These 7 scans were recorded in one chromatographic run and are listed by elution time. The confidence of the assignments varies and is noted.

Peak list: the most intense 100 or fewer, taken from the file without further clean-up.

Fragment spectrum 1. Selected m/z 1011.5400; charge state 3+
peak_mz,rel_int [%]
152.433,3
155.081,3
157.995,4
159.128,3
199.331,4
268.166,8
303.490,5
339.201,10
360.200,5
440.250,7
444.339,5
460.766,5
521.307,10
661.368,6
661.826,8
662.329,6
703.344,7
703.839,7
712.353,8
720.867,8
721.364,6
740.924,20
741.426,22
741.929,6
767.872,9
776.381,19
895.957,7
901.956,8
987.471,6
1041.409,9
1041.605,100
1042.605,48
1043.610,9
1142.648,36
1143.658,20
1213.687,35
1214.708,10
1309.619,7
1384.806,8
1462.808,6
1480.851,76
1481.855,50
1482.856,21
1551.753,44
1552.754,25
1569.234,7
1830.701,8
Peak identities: y(3) +ANR 360.200, y(6) +TVT 661.368, y(10) 1041.605, y(10) 2+ 521.307, y(11) +T 1142.648, y(12) +A 1213.687, y(15) +PGL 1480.851, y(15) 2+ 740.924, b(13) 2+ 661.826, b(14) 2+ +T 712.353, b(15) +Q 1551.753, b(15) 2+ 776.381, b(14)-H2O 2+ 703.344, b(14)-NH3 2+ 703.839, b(15)-NH3 2+ 767.872, internal PG 155.081, internal PGL 268.166, internal PGLA 339.201, internal PGLAT 440.250, b(13) 2+ M+1 662.329, y(15) 2+ M+1 741.426, y(15) 2+ M+2 741.929, y(10) M+1 1042.605, y(10) M+2 1043.610, y(11) M+1 1143.658, y(15) M+1 1481.855, y(15) M+2 1482.856, b(15) M+1 1552.754
Assignment: FPSNSPVTHVAANTQPGLATPAVITVTANR as its M+1 isotope
Conf.: 90%
Chemical formula: C133H215N39O42; Explained intensity: 84%; Bond coverage: 8 of 29

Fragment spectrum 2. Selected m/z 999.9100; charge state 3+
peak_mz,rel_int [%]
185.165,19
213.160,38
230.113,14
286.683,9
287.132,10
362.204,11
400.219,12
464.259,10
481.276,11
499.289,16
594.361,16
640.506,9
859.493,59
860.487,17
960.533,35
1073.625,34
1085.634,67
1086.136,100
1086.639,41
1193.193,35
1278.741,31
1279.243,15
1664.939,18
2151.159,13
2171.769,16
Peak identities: y(3) +TNK 362.204, y(8) 859.493, y(9) +T 960.533, y(10) +L 1073.625, y(15) 1664.939, y(20) 2+ 1085.634, y(22) 2+ +NT 1193.193, b(2) +VL 213.160, b(5) +TQG 499.289, b(5)-H2O 481.276, b(6)-H2O 594.361, a(2) 185.165, internal TQ 230.113, internal LTQG 400.219, y(20) 2+ M+1 1086.136, y(20) 2+ M+2 1086.639
Assignment: VLTQGINTPPVLVHNQLVLTPSIVTTNK as its M+1 isotope
Conf.: 85%
Other possibilities: another sequence or form (15%)
Chemical formula: C135H230N36O40; Explained intensity: 80%; Bond coverage: 9 of 27

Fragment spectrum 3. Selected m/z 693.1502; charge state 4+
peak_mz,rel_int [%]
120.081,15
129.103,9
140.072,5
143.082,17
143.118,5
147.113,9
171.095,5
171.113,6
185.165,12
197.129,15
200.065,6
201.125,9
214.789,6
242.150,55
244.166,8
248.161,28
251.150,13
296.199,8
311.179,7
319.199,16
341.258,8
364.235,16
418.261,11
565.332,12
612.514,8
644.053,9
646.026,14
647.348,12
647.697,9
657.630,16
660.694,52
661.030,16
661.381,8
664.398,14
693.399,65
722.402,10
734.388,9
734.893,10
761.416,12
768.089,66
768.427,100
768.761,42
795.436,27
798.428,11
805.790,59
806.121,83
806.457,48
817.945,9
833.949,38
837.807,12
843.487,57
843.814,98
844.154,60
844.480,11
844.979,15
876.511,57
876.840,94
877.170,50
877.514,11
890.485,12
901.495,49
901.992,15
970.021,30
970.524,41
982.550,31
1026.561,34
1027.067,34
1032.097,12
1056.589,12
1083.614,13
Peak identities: y(1) +K 147.113, y(2) +T 248.161, y(3) +A 319.199, y(4) +V 418.261, y(5) +F 565.332, y(6) +V 664.398, y(16) 2+ 901.495, y(17) 2+ +H 970.021, y(18) 2+ +L 1026.561, y(19) 3+ +L 722.402, y(20) 3+ +H 768.089, y(21) 3+ +L 805.790, y(22) 3+ +L 843.487, y(23) 3+ +V 876.511, y(23) 4+ 657.630, b(2) +AA 143.082, b(3) +V 242.150, b(10) 1083.614, y(1)-H2O 129.103, y(4)-NH3 2+ 201.125, internal AV-CO 143.118, internal AV 171.113, internal LH 251.150, internal LLH 364.235, imm. F 120.081, y(20) 3+ M+1 768.427, y(20) 3+ M+2 768.761, y(21) 3+ M+1 806.121, y(21) 3+ M+2 806.457, y(22) 3+ M+1 843.814, y(22) 3+ M+2 844.154, y(23) 3+ M+1 876.840, y(23) 3+ M+2 877.170, y(16) 2+ M+1 901.992, y(17) 2+ M+1 970.524, y(18) 2+ M+1 1027.067
Assignment: AAVLLHLLHN[+0.9840]VVRPQDQTVVFVATK
Conf.: 50%
Other possibilities: AAVLLHLLHNVVRPQDQ[+0.9840]TVVFVATK (25%); AAVLLHLLHNVVRPQ[+0.9840]DQTVVFVATK (20%)

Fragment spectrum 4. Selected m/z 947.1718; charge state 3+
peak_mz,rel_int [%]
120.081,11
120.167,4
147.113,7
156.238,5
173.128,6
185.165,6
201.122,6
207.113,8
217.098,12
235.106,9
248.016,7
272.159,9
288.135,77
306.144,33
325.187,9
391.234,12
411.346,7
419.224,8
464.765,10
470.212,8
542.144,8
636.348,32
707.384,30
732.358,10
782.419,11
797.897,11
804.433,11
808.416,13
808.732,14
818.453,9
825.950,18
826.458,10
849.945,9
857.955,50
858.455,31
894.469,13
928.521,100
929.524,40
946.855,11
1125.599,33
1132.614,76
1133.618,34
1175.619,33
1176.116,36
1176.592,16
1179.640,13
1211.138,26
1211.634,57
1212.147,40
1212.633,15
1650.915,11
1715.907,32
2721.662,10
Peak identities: y(1) +K 147.113, y(8) 928.521, y(8) 2+ 464.765, y(10) +GF 1132.614, y(15) 2+ 857.955, y(21) 2+ 1175.619, y(22) 2+ +A 1211.138, b(2) +FS 235.106, b(3) +A 306.144, b(4) +I 419.224, b(11) 1125.599, b(15) 2+ 797.897, y(15)-CH4SO 2+ 825.950, b(2)-H2O 217.098, b(3)-H2O 288.135, a(2) 207.113, a(4) 391.234, internal SL-CO 173.128, internal SL 201.122, internal SAI 272.159, imm. F 120.081, y(15)-CH4SO 2+ M+1 826.458, y(15) 2+ M+1 858.455, y(8) M+1 929.524, y(10) M+1 1133.618, y(21) 2+ M+1 1176.116, y(22) 2+ M+1 1211.634
Assignment: FSAIASQLVHAPPM[+15.9949]QLGFPSLHSFIK
Conf.: 90%
Chemical formula: C133H203N33O34S; Error: +1.6 ppm; Explained intensity: 68%; Bond coverage: 9 of 25

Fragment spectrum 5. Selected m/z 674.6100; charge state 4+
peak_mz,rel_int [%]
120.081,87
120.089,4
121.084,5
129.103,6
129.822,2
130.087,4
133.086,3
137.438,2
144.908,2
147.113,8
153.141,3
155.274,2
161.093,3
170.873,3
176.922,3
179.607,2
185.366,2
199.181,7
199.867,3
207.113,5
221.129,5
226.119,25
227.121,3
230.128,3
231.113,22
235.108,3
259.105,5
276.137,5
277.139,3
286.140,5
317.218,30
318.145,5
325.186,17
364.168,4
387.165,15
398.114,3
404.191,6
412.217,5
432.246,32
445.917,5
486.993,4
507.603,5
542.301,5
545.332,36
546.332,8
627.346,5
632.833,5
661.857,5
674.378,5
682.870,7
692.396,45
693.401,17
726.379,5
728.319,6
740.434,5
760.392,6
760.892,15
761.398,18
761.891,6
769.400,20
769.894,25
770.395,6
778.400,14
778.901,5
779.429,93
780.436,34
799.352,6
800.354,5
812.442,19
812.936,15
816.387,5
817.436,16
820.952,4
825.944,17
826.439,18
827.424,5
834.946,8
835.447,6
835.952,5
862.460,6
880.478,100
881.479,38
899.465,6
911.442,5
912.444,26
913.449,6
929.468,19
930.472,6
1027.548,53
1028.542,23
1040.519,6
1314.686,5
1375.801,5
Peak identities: y(1) +K 147.113, y(3) +GL 317.218, y(4) +D 432.246, y(5) +L 545.332, y(6) +F 692.396, y(7) +S 779.429, y(8) +T 880.478, y(9) +F 1027.548, y(12) +SSI 1314.686, y(17) 3+ 627.346, b(2) +QF 276.137, b(3) +Q 404.191, b(7) 816.387, b(8) +L 929.468, b(14) 2+ 778.400, b(15) 2+ +I 834.946, y(1)-H2O 129.103, y(1)-NH3 130.087, y(8)-H2O 862.460, b(2)-NH3 259.105, b(3)-NH3 387.165, b(6)-NH3 728.319, b(6)-H2O 2+ 364.168, b(7)-NH3 799.352, b(8)-H2O 911.442, b(8)-NH3 912.444, b(9)-NH3 1040.519, b(11)-H2O 2+ 632.833, b(12)-NH3 2+ 682.870, b(13)-NH3 2+ 726.379, b(14)-H2O 2+ 769.400, b(14)-NH3 2+ 769.894, b(15)-H2O 2+ 825.944, b(16)-H2O 2+ 899.465, internal SF-CO 207.113, internal PQ 226.119, internal SF 235.108, internal LDG 286.140, internal PQV 325.186, internal PQVS 412.217, imm. F 120.081, imm. F M+1 121.084, internal PQ M+1 227.121, y(5) M+1 546.332, y(6) M+1 693.401, b(14)-NH3 2+ M+1 770.395, b(14) 2+ M+1 778.901, y(7) M+1 780.436, b(7)-NH3 M+1 800.354, b(15)-H2O 2+ M+1 826.439, b(15) 2+ M+1 835.447, b(15) 2+ M+2 835.952, y(8) M+1 881.479, b(8)-NH3 M+1 913.449, b(8) M+1 930.472
Assignment: QFQFGHALKPQVSSIFTSFLDGLK
Conf.: 99%
Chemical formula: C127H191N31O34; Error: -2.3 ppm; Explained intensity: 79%; Bond coverage: 14 of 23

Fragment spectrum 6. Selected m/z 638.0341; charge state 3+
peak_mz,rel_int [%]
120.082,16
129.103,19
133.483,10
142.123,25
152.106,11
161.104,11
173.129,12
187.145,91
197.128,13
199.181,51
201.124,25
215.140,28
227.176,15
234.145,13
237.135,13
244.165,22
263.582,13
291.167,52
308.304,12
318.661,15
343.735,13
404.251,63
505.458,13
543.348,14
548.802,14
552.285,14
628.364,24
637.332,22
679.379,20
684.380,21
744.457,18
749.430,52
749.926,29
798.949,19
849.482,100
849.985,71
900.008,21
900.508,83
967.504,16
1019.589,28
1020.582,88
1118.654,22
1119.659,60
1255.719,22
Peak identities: y(2) +SK 234.145, y(3) +G 291.167, y(4) +L 404.251, y(7) +NLI 744.457, y(9) +FQ 1019.589, y(10) +V 1118.654, y(11) +H 1255.719, y(11) 2+ 628.364, y(13) 2+ +IQ[+0.9840] 749.430, y(14) 2+ +V 798.949, y(15) 2+ +T 849.482, y(16) 2+ +T 900.008, b(2) +IT 215.140, y(1)-H2O 129.103, y(12)-NH3 2+ 684.380, b(2)-H2O 197.128, a(2) 187.145, internal TV-CO 173.129, internal LI-CO 199.181, internal TV 201.124, internal LI 227.176, internal HV 237.135, imm. F 120.082, y(13) 2+ M+1 749.926, y(15) 2+ M+1 849.985
Assignment: ITTVIQ[+0.9840]HVFQNLILGSK
Conf.: 98%
Chemical formula: C88H146N22O25; Error: -1.3 ppm; Explained intensity: 64%; Bond coverage: 11 of 16

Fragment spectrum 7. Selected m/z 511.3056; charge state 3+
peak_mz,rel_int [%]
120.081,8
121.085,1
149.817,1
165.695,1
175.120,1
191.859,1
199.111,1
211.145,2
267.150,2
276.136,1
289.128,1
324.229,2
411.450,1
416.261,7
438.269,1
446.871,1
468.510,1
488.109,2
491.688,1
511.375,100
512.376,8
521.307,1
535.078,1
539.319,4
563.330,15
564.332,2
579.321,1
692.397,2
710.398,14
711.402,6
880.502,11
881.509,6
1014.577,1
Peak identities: y(1) +R 175.120, y(3) +QI 416.261, y(4) +F 563.330, y(5) +F 710.398, y(7) +GL 880.502, b(2) +PL 211.145, b(3) +L 324.229, b(4) +N 438.269, b(5) +T 539.319, b(5)-H2O 521.307, b(7)-NH3 692.397, internal FQ 276.136, imm. F 120.081, imm. F M+1 121.085, y(4) M+1 564.332, y(5) M+1 711.402, y(7) M+1 881.509
Assignment: PLLNTLGLFFQIR
Conf.: 99%
Chemical formula: C74H118N18O17; Error: +1.8 ppm; Explained intensity: 40%; Bond coverage: 9 of 12

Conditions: The sample was obtained from Homo sapiens. Conditions of this sample: run type: fraction series; strain: HEK293; material: cells; dose: 250 µg peptide; fraction: 06. Enzyme: trypsin. Peptide fragmentation: HCD.